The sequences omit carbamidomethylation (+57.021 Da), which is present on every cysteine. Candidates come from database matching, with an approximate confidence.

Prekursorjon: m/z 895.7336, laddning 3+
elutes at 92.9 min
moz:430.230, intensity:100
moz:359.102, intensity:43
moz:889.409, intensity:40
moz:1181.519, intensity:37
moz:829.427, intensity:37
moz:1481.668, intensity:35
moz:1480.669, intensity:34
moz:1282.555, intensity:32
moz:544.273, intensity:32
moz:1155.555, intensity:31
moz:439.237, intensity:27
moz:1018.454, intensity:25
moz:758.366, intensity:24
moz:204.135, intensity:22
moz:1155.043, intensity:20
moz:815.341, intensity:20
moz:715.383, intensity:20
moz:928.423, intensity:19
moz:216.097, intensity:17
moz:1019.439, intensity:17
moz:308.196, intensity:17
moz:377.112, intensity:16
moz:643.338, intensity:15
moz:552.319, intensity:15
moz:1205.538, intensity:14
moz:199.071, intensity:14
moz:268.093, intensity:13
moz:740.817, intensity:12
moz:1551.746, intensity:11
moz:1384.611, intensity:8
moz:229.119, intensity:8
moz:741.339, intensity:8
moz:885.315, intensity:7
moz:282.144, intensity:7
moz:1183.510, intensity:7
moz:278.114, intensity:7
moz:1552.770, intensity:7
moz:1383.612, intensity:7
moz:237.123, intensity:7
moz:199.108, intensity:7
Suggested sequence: DTCPPLMLYNPTTYQ[Deamidated]MDVNPEGK
Estimated probability: 99%
PTMs: deamidation on Q15 | Precursor mass error: -0.7 ppm | Explained intensity: 79% | From protein: Epidermal growth factor receptor (EGFR, P00533) | Residues: 262-284 | Organism: Homo sapiens | Neutral mass: 2684.179 Da | Order taken from the database: D1-C3, P4-M7, Y9-N10, P20-E21, G22-K23
Annotation:
moz:430.230, intensity:100, annotation:y4
moz:359.102, intensity:43, annotation:b3-H2O
moz:889.409, intensity:40, annotation:y8
moz:1181.519, intensity:37, annotation:y10
moz:829.427, intensity:37, annotation:?
moz:1481.668, intensity:35, annotation:y13 13C
moz:1480.669, intensity:34, annotation:y13
moz:1282.555, intensity:32, annotation:y11
moz:544.273, intensity:32, annotation:y5
moz:1155.555, intensity:31, annotation:?
moz:439.237, intensity:27, annotation:internal PPLM
moz:1018.454, intensity:25, annotation:y9
moz:758.366, intensity:24, annotation:y7
moz:204.135, intensity:22, annotation:y2
moz:1155.043, intensity:20, annotation:y20++
moz:815.341, intensity:20, annotation:b7
moz:715.383, intensity:20, annotation:internal PPLMLY
moz:928.423, intensity:19, annotation:b8
moz:216.097, intensity:17, annotation:?
moz:1019.439, intensity:17, annotation:?
moz:308.196, intensity:17, annotation:internal PPL
moz:377.112, intensity:16, annotation:b3
moz:643.338, intensity:15, annotation:y6
moz:552.319, intensity:15, annotation:internal PPLML
moz:1205.538, intensity:14, annotation:b10
moz:199.071, intensity:14, annotation:b2-H2O
moz:268.093, intensity:13, annotation:?
moz:740.817, intensity:12, annotation:?
moz:1551.746, intensity:11, annotation:?
moz:1384.611, intensity:8, annotation:y12 13C
moz:229.119, intensity:8, annotation:?
moz:741.339, intensity:8, annotation:y7-NH3
moz:885.315, intensity:7, annotation:?
moz:282.144, intensity:7, annotation:?
moz:1183.510, intensity:7, annotation:?
moz:278.114, intensity:7, annotation:internal YN
moz:1552.770, intensity:7, annotation:?
moz:1383.612, intensity:7, annotation:y12
moz:237.123, intensity:7, annotation:?
moz:199.108, intensity:7, annotation:internal PT

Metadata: The material is from Homo sapiens. The protease here was trypsin. Which fragmentation method? HCD.